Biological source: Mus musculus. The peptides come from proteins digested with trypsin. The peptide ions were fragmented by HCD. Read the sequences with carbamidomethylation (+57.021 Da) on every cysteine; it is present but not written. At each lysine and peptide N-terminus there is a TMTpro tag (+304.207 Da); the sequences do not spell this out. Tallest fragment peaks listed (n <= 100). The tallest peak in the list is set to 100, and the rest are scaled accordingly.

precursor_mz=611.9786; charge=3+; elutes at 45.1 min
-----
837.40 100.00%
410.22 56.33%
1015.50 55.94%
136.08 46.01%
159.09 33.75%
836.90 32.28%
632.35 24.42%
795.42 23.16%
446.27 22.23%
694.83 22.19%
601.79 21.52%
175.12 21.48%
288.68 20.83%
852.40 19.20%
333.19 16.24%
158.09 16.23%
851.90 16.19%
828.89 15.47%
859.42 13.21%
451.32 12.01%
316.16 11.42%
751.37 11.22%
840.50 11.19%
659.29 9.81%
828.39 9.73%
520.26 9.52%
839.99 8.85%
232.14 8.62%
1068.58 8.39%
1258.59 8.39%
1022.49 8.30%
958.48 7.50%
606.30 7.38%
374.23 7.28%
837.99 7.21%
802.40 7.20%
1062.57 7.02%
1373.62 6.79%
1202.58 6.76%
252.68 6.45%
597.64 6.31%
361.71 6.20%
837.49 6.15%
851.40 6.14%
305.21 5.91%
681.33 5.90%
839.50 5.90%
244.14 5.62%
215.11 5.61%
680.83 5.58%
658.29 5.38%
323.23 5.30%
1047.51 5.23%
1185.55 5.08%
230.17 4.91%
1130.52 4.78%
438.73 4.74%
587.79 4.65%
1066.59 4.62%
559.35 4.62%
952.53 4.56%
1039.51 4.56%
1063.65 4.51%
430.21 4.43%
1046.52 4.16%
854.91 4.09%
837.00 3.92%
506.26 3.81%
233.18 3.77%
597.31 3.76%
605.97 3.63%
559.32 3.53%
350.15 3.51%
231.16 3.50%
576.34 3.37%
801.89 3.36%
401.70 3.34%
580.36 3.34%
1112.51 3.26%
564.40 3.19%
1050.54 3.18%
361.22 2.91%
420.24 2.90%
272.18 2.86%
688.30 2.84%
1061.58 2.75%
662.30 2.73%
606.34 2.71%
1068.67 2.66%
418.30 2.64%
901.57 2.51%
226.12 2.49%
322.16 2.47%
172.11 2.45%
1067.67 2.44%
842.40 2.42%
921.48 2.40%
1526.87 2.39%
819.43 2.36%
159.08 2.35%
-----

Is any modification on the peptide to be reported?
No, none.

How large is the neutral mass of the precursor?
Result 1832.914 Da; calc: (m/z − 1.00728) × 3.

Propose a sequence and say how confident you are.
- RDQDGYYWITGR (confident, 99%)

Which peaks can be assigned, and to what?
136.08 immonium Y, 158.09 y1-NH3, 159.08 internal TG, 159.09 immonium W, 175.12 y1, 215.11 y2-NH3, 231.16 b1++, 232.14 y2, 288.68 b2++, 305.21 intact tag, 316.16 y3-NH3, 322.16 internal YW-CO, 333.19 y3, 350.15 internal YW, 401.70 b4-NH3++, 410.22 b4++, 430.21 b5-NH3++, 438.73 b5++, 446.27 y4, 520.26 b6++, 559.32 b2-NH3, 576.34 b2, 601.79 b7++, 605.97 precursor-H2O+++, 606.30 precursor-NH3+++, 632.35 y5, 694.83 b8++, 751.37 b9++, 795.42 y6, 802.40 b4-NH3, 819.43 b4, 859.42 b5-NH3, 958.48 y7, 1015.50 y8, 1022.49 b6-NH3, 1039.51 b6, 1112.51 y9-H2O, 1130.52 y9, 1185.55 b7-NH3, 1202.58 b7, 1258.59 y10, 1373.62 y11

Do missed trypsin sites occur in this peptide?
1, on the C-terminal side of R1.

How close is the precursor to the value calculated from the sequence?
The deviation from the calculated m/z of 611.9783 is +0.5 ppm.

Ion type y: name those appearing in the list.
y1, y2, y3, y4, y5, y6, y7, y8, y9, y10 and y11.